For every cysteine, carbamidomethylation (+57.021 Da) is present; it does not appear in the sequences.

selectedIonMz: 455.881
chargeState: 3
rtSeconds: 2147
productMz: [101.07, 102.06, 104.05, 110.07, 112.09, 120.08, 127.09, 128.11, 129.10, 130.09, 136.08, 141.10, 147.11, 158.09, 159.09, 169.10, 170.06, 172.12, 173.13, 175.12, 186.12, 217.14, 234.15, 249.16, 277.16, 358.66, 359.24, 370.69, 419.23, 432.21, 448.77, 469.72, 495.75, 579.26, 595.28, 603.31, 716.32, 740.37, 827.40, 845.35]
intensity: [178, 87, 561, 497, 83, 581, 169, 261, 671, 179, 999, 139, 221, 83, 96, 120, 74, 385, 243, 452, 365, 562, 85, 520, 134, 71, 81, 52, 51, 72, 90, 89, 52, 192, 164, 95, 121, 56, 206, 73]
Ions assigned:
102.06,E immonium
104.05,M immonium
110.07,H immonium
129.10,y1-H2O
130.09,y1-NH3
136.08,Y immonium
147.11,y1
217.14,a2
234.15,y2
358.66,y6++
419.23,y4
579.26,y5
716.32,y6
845.35,y7
Likeliest peptide: MLYIEHCANSK (0.99)
Observed mass: 1364.621 Da | Order taken from the database: M1-I4, A8-N9

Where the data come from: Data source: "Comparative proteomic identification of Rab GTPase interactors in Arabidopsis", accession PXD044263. The analysed material came from Arabidopsis thaliana. Experimental condition: strain: Col-0; material: roots; treatment: naphthyl acetic acid; dose: 5 µM; time: 3 days after treatment (17 days growth); medium: 0.3x Murashige and Skoog, 1% sucrose, liquid; extract: anti-GFP co-immunoprecipitation of crosslinked microsomes. Enzyme: trypsin. Acquired on Q Exactive.